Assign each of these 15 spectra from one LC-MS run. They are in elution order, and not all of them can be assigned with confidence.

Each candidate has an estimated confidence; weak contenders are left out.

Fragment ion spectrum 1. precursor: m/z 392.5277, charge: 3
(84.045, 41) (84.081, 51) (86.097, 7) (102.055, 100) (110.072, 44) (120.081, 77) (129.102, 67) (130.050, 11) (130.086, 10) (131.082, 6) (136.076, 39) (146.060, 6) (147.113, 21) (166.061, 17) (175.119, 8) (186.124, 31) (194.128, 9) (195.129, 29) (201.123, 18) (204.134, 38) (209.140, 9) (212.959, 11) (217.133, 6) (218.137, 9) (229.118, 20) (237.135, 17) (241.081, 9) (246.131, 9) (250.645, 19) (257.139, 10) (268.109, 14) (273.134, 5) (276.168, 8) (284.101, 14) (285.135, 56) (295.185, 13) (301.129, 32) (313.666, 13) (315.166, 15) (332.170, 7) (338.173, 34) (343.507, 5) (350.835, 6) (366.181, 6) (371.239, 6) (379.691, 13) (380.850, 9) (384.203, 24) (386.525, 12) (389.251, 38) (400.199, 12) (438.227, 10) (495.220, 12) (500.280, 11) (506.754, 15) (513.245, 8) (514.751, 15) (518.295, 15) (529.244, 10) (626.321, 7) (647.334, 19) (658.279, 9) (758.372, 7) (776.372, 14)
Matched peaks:
- y(1) +K, 147.11
- y(2) +G, 204.13
- y(4) +GK, 389.25
- y(4)++, 195.13
- y(5) +E, 518.30
- y(6) +E, 647.33
- y(7) +E, 776.37
- y(8)++ +V, 438.23
- y(9)++ +H[Oxidation], 514.75
- y(9)+++, 343.51
- b(2) +FH[Oxidation], 301.13
- b(3) +V, 400.20
- b(4) +E, 529.24
- b(5) +E, 658.28
- y(1)-H2O, 129.10
- y(1)-NH3, 130.09
- y(2)-H2O, 186.12
- y(4)-H2O, 371.24
- y(5)-H2O, 500.28
- y(5)-H2O++, 250.65
- y(6)-H2O++, 315.17
- y(7)-H2O, 758.37
- y(7)-H2O++, 379.69
- a(2), 273.13
- parent-H2O+++, 386.53
- E-H2O immonium, 84.05
- K-NH3 immonium, 84.08
- E immonium, 102.06
- H immonium, 110.07
- F immonium, 120.08
Suggested sequence: FH[Oxidation]VEEEGKGK
Confidence: likely, 70%
Could also be: none close

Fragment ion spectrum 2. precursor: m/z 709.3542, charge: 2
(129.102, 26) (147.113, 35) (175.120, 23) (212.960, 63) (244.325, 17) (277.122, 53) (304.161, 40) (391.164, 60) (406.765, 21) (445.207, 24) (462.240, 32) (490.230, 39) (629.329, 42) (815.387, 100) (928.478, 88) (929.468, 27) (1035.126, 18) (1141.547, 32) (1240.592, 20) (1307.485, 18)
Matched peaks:
- y(1) +R, 175.12
- y(2) +E, 304.16
- y(5) +PID, 629.33
- y(7) +GE, 815.39
- y(8) +I, 928.48
- b(2) +IM[Dioxidation], 277.12
- b(3) +N, 391.16
- b(4) +V, 490.23
- a(4), 462.24
Suggested sequence: IM[Dioxidation]NVIGEPIDER
Confidence: probable, 85%
Could also be: none close

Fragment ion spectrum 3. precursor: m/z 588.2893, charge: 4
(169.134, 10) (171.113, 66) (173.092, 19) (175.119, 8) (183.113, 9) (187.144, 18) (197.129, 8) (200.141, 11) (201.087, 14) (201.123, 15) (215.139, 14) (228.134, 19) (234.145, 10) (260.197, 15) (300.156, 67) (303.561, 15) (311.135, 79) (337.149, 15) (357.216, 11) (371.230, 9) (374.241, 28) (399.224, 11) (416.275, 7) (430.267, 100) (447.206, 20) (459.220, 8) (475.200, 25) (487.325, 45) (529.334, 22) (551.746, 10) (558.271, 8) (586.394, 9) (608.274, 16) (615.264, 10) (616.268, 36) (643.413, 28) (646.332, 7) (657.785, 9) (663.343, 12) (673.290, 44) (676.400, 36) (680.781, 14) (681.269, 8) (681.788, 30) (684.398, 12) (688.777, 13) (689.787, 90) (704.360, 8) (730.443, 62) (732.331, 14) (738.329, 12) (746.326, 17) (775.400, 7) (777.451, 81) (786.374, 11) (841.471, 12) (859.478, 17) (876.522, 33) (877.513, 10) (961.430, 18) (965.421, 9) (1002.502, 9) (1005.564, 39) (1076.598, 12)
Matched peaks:
- y(2) +LK, 260.20
- y(3) +N, 374.24
- y(4) +I, 487.33
- y(5) +V, 586.39
- y(6) +G, 643.41
- y(7) +S, 730.44
- y(8) +E, 859.48
- b(5), 558.27
- b(6) +D, 673.29
- b(6)++, 337.15
- b(7) +L, 786.37
- b(9)++ +YH[Oxidation], 551.75
- b(10)++ +E, 616.27
- b(11)++ +M[Oxidation], 689.79
- b(12)++ +I, 746.33
- y(3)-NH3, 357.22
- y(8)-H2O, 841.47
- b(11)-H2O++, 680.78
- b(11)-NH3++, 681.27
Suggested sequence: TREGNDLYH[Oxidation]EM[Oxidation]IESGVINLK
Confidence: likely, 70%
Could also be: none close

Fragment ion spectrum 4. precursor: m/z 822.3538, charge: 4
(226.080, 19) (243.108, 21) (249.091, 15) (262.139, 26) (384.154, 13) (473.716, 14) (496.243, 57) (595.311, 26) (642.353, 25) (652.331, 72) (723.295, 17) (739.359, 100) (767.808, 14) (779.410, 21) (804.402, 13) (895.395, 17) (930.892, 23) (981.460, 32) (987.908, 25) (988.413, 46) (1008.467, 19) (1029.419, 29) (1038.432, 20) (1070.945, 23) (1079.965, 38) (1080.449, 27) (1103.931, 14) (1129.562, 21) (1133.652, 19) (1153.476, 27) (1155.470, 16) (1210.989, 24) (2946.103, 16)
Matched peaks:
- y(2) +DK, 262.14
- y(4) +SF, 496.24
- y(5) +V, 595.31
- y(6) +G, 652.33
- y(7) +S, 739.36
- y(9) +NQ, 981.46
- b(2) +M[Oxidation]T, 249.09
- b(16)++, 987.91
- b(17)++ +T, 1038.43
- b(19)++ +TE, 1153.48
- b(17)-H2O++, 1029.42
- b(18)-H2O++, 1079.97
- b(18)-NH3++, 1080.45
- internal NQ, 243.11
- b(16)++ isotope, 988.41
Suggested sequence: M[Oxidation]TVAHM[Dioxidation]WFDNQIHEADTTENQSGVSFDK
Confidence: unlikely, 20%
Could also be: M[Oxidation]TVAHMW[Dioxidation]FDNQIHEADTTENQSGVSFDK (unlikely, 15%)
Localization is not certain.

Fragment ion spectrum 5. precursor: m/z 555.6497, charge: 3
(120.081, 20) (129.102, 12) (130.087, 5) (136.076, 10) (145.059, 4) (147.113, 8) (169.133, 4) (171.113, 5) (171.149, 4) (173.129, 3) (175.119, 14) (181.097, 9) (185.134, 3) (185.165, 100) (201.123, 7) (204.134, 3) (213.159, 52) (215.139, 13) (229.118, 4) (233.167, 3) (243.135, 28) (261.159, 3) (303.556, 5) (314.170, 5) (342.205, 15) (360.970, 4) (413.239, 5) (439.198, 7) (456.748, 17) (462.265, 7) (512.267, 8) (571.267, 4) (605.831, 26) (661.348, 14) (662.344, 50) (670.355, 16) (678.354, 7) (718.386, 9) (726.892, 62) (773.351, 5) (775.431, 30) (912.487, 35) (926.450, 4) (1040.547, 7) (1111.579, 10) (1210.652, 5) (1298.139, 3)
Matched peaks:
- y(1) +R, 175.12
- y(4) +STV, 462.27
- y(6) +GE[Methyl], 662.34
- y(7) +L, 775.43
- y(8) +H, 912.49
- y(8)++, 456.75
- y(9) +Q, 1040.55
- y(10) +A, 1111.58
- y(11) +V, 1210.65
- y(11)++, 605.83
- y(12)++ +E, 670.36
- y(13)++ +L, 726.89
- b(2) +LV, 213.16
- y(9)-NH3++, 512.27
- y(12)-H2O++, 661.35
- y(13)-NH3++, 718.39
- a(2), 185.17
- internal VA, 171.11
- internal TV-CO, 173.13
- internal TV, 201.12
- internal LE-CO, 215.14
- internal EV, 229.12
- internal LE, 243.14
- internal LGE[Methyl], 314.17
- internal VLE, 342.21
- internal LEVA, 413.24
Suggested sequence: LVLEVAQHLGE[Methyl]STVR
Confidence: probable, 90%
Could also be: none close

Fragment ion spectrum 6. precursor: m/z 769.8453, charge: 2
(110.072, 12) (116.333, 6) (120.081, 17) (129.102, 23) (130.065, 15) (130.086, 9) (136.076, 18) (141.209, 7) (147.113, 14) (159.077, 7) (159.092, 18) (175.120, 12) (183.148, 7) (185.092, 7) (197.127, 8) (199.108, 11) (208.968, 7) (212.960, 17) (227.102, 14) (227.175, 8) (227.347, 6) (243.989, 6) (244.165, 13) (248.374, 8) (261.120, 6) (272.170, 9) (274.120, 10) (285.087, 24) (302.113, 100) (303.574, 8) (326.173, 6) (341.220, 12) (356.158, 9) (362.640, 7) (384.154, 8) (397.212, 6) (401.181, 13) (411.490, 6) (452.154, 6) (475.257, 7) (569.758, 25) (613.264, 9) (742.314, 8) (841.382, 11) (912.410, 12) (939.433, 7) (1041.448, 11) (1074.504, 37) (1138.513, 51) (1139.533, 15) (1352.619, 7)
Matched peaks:
- y(1) +K, 147.11
- y(4) +W[Dioxidation]M[Oxidation]T, 613.26
- y(5) +E, 742.31
- y(6) +V, 841.38
- y(7) +A, 912.41
- y(8) +E, 1041.45
- y(9) +P, 1138.51
- y(9)++, 569.76
- y(11) +DV, 1352.62
- b(2) +WD, 302.11
- b(3) +V, 401.18
- y(1)-H2O, 129.10
- y(1)-NH3, 130.09
- y(9)-CH4SO, 1074.50
- a(2), 274.12
- internal VP, 197.13
- internal PE-CO, 199.11
- internal PE, 227.10
- internal VPE, 326.17
- W immonium, 159.09
Suggested sequence: WDVPEAVEW[Dioxidation]M[Oxidation]TK
Confidence: probable, 90%
Could also be: none close

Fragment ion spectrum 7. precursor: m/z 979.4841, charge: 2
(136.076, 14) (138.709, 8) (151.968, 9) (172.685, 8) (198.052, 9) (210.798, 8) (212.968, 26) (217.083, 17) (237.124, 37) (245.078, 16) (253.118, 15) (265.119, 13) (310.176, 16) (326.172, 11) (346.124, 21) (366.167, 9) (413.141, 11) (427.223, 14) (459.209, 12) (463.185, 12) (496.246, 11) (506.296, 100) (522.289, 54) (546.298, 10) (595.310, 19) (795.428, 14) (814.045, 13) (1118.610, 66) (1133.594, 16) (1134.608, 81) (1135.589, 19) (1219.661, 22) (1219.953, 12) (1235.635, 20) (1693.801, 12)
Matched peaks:
- y(2) +YK, 310.18
- y(4) +P[Oxidation]V, 522.29
- y(7) +SSV, 795.43
- y(10) +PIE, 1134.61
- b(2) +TY, 265.12
- b(3) +T, 366.17
- b(4)-H2O, 463.19
- a(2), 237.12
- internal TDE, 346.12
- internal PIES, 427.22
- internal TDEL, 459.21
- Y immonium, 136.08
Suggested sequence: TYTDELTPIESSVP[Oxidation]VYK
Confidence: unlikely, 35%
Could also be: none close

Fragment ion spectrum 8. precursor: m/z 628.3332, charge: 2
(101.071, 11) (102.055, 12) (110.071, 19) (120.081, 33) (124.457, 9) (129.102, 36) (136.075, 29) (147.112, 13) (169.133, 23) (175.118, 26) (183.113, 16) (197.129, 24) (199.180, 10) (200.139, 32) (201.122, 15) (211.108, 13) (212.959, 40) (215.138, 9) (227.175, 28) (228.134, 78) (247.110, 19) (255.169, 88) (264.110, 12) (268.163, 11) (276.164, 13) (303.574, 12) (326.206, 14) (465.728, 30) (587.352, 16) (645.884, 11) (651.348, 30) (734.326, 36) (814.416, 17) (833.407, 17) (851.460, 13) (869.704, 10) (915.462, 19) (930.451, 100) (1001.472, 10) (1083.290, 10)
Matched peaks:
- y(1) +R, 175.12
- y(2) +T, 276.16
- y(6), 734.33
- y(7) +V, 833.41
- y(8) +P, 930.45
- y(8)++, 465.73
- y(9) +A, 1001.47
- b(2) +[Formyl]-LI, 255.17
- b(3) +A, 326.21
- b(8), 851.46
- a(2), 227.18
- internal APV, 268.16
- E immonium, 102.06
Suggested sequence: [Formyl]-LIAPVAEEETR
Confidence: likely, 80%
Could also be: none close

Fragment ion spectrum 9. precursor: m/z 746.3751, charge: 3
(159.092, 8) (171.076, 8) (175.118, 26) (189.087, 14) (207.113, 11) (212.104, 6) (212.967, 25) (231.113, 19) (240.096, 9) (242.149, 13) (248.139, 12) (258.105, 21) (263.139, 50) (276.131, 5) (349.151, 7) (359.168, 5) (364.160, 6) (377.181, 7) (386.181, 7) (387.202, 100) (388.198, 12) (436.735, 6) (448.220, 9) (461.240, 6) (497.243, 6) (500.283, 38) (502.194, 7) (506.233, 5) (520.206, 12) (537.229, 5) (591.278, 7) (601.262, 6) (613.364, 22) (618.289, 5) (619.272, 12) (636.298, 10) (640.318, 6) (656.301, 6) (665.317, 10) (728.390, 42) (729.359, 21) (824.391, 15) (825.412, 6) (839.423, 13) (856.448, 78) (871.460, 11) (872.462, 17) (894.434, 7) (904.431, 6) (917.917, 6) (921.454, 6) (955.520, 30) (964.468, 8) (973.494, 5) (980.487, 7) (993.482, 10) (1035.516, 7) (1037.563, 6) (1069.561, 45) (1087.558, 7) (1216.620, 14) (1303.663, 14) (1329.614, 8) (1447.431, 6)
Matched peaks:
- y(1) +R, 175.12
- y(3) +PD, 387.20
- y(4) +L, 500.28
- y(5) +L, 613.36
- y(6) +D, 728.39
- y(7) +Q, 856.45
- y(8) +V, 955.52
- y(9) +N, 1069.56
- y(10) +F, 1216.62
- y(11) +S, 1303.66
- y(7)-NH3, 839.42
- internal ST-H2O, 171.08
- internal ST, 189.09
- internal SFN, 349.15
- internal SFNV, 448.22
Suggested sequence: ELATC[Propionamide]RSTSFNVQDLLPDR as its M+1 isotope
Confidence: confident, 99%
Could also be: none close

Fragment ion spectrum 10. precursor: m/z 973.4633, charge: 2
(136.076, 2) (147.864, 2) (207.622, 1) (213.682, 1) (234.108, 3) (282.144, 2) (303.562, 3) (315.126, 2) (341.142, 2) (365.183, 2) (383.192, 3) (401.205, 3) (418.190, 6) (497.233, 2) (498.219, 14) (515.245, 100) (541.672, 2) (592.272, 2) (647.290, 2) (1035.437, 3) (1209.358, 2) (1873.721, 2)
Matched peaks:
- y(2) +TN, 234.11
- y(4) +PS, 418.19
- y(5) +P, 515.25
- b(5), 592.27
- b(9), 1035.44
- y(5)-H2O, 497.23
- y(5)-NH3, 498.22
- internal PPS, 282.14
- internal GEQ, 315.13
- internal PPST, 383.19
Suggested sequence: FAMELEGEQPLSVPPSTN
Confidence: probable, 90%
Could also be: none close

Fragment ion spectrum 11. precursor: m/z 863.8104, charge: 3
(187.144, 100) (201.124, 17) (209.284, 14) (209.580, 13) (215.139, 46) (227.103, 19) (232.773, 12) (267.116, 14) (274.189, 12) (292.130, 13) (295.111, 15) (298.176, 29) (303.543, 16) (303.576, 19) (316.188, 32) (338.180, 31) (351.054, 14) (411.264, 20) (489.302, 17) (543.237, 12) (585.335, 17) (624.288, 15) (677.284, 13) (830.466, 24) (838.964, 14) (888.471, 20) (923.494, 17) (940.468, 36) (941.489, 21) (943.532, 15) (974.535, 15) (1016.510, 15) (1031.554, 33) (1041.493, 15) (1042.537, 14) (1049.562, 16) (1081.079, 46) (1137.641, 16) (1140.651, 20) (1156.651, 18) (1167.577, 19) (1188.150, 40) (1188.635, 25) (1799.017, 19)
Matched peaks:
- y(5), 489.30
- y(8) +NNL, 830.47
- y(18)++, 923.49
- y(20)++ +DT, 1031.55
- y(21)++ +V, 1081.08
- y(22)++ +I, 1137.64
- y(23)++ +T, 1188.15
- b(2) +TL, 215.14
- b(3) +T, 316.19
- y(2)-NH3, 201.12
- b(3)-H2O, 298.18
- b(4)-H2O, 411.26
- b(20)-NH3++, 1042.54
- a(2), 187.14
Suggested sequence: TLTIVDTGIGM[Oxidation]TKADLINNLGTIAK
Confidence: possible, 55%
Could also be: TLTLVDTGIGM[Oxidation]TKAD[Methyl]LVNNLGTIAK (unlikely, 20%); TLTLVD[Methyl]TGIGM[Oxidation]TKADLVNNLGTIAK (unlikely, 5%); TLTLVDTGIGM[Oxidation]TK[Methyl]ADLVNNLGTIAK (unlikely, 5%)

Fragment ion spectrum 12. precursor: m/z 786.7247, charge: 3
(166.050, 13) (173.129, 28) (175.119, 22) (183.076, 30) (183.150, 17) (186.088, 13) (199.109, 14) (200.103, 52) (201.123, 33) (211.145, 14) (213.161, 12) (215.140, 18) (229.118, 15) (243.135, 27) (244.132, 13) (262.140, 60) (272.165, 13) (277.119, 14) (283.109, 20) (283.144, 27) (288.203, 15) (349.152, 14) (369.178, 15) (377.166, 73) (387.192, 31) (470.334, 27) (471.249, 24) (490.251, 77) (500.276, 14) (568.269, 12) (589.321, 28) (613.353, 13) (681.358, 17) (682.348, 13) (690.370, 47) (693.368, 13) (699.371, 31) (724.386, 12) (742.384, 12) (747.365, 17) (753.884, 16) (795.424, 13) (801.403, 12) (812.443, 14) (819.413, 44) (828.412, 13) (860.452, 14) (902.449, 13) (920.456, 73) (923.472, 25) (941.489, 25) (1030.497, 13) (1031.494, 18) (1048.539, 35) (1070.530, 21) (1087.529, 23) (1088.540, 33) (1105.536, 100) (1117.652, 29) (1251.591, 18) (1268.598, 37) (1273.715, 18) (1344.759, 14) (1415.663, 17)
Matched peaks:
- y(2) +DK, 262.14
- y(3) +D, 377.17
- y(4) +I, 490.25
- y(5) +V, 589.32
- y(6) +T, 690.37
- y(7) +E, 819.41
- y(8) +T, 920.46
- y(10) +GQ, 1105.54
- y(11) +Y, 1268.60
- y(12) +F, 1415.66
- b(2) +AQ, 200.10
- b(5) +TGL, 471.25
- b(7) +DI, 699.37
- b(8) +L, 812.44
- b(9) +E, 941.49
- y(2)-H2O, 244.13
- y(7)-H2O, 801.40
- y(8)-H2O, 902.45
- y(9)-H2O, 1030.50
- y(9)-NH3, 1031.49
- y(10)-H2O, 1087.53
- y(11)-NH3, 1251.59
- y(19)-NH3++, 1070.53
- b(2)-NH3, 183.08
- b(3)-H2O, 283.14
- b(6)-H2O, 568.27
- b(7)-H2O, 681.36
- b(7)-NH3, 682.35
- b(8)-NH3, 795.42
- b(9)-H2O, 923.47
- internal TV-CO, 173.13
- internal GQ, 186.09
- internal TV, 201.12
- internal VI, 213.16
- internal LE-CO, 215.14
- internal LD, 229.12
- internal LE, 243.14
- internal EF, 277.12
- internal YGQ, 349.15
- y(10)-H2O isotope, 1088.54
Suggested sequence: AQTGLDILEFYGQTETVIDDK as its M+2 isotope
Confidence: confident, 99%
Could also be: none close

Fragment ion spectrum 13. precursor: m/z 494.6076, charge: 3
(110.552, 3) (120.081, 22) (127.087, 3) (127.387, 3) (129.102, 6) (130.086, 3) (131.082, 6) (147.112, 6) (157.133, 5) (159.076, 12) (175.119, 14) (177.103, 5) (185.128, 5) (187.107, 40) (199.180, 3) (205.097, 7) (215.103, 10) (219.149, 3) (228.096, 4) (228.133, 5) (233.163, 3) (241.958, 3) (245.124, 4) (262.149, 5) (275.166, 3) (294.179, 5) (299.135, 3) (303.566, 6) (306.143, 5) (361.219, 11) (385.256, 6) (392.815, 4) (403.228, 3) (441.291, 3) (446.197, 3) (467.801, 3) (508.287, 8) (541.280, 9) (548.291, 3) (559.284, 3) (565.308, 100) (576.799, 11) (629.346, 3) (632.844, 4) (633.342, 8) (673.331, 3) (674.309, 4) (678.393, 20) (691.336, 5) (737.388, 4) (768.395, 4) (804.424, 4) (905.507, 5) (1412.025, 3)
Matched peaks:
- y(1) +R, 175.12
- y(2) +S, 262.15
- y(3) +V, 361.22
- y(4) +F, 508.29
- y(5) +G, 565.31
- y(6) +I, 678.39
- b(2) +AS, 159.08
- b(7), 691.34
- b(8) +L, 804.42
- y(2)-NH3, 245.12
- b(3)-H2O, 228.10
- b(4)-H2O, 299.14
- b(6)-H2O, 559.28
- b(7)-H2O, 673.33
- b(7)-NH3, 674.31
- a(2), 131.08
- internal GF-CO, 177.10
- internal VS, 187.11
- internal GF, 205.10
- internal LN, 228.13
- internal SAF, 306.14
- F immonium, 120.08
Suggested sequence: ASSAFLNLIGFVSR
Confidence: confident, 99%
Could also be: none close

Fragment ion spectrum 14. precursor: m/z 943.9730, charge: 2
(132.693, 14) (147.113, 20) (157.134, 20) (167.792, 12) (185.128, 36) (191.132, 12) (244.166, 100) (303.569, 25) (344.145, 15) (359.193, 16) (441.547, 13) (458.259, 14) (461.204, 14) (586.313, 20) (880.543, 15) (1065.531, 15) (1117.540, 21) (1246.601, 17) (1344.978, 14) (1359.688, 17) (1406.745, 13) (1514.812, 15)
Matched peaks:
- y(1) +K, 147.11
- y(2) +P, 244.17
- y(3) +D, 359.19
- y(4) +V, 458.26
- y(5) +Q, 586.31
- y(9), 1117.54
- y(10) +E, 1246.60
- y(11) +L, 1359.69
- b(2) +AL, 185.13
- a(2), 157.13
- internal VDE, 344.15
- internal LEW[Dioxidation], 461.20
Suggested sequence: ALVDELEW[Dioxidation]EIAQVDPK
Confidence: probable, 85%
Could also be: none close

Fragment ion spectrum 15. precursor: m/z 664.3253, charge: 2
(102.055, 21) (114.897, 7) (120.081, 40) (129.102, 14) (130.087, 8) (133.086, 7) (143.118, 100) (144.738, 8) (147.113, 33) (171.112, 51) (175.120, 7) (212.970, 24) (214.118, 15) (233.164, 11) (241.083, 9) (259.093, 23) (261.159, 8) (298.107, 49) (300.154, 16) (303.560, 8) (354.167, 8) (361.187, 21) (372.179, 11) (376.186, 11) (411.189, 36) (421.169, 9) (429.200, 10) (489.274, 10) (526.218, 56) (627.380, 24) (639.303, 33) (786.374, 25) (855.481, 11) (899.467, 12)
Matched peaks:
- y(1) +K, 147.11
- y(2) +C[Trioxidation], 298.11
- y(3) +L, 411.19
- y(4) +D, 526.22
- y(5) +L, 639.30
- y(6) +F, 786.37
- y(7) +L, 899.47
- b(2) +GI, 171.11
- b(3) +E, 300.15
- b(4) +E, 429.20
- y(1)-H2O, 129.10
- y(1)-NH3, 130.09
- a(2), 143.12
- internal LF-CO, 233.16
- internal EE-H2O, 241.08
- internal EE, 259.09
- internal LF, 261.16
- internal IEE-H2O, 354.17
- internal IEE, 372.18
- internal FLD, 376.19
- internal LFLD, 489.27
- E immonium, 102.06
- F immonium, 120.08
Suggested sequence: GIEELFLDLC[Trioxidation]K
Confidence: probable, 90%
Could also be: none close

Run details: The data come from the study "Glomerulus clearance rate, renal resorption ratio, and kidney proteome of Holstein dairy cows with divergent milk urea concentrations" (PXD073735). The biological material was derived from Bos taurus. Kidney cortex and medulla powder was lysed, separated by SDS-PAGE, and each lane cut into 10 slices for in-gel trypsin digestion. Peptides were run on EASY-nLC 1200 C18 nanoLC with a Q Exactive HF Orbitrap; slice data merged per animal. The sample: strain: German Holstein; material: kidney cortex and medulla; medium: total mixed ration, 15% crude protein. The protease here was trypsin. Instrument | Q Exactive HF.